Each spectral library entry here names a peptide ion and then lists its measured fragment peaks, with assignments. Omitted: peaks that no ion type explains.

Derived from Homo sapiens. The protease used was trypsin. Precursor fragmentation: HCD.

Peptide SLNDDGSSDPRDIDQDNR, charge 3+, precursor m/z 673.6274
	173.129   552 "a2"
	175.118   11 "y1"
	201.123   159 "b2"
	230.077   27 "int. ND"
	289.162   144 "y2"
	345.105   23 "int. NDD"
	430.193   12 "b4"
	532.246   58 "y4"
	545.224   13 "b5"
	564.773   999 "y9++"
	665.802   22 "y11++"
	709.319   25 "y12++"
	737.829   141 "y13++"
	738.327   151 "y13++ M+1"
	795.344   135 "y14++"
	795.844   154 "y14++ M+1"
	852.857   120 "y15++"
	901.369   82 "y16-NH3++"
	909.876   438 "y16++"
	1128.549   18 "y9"
Assignment confidence: very strong, 99%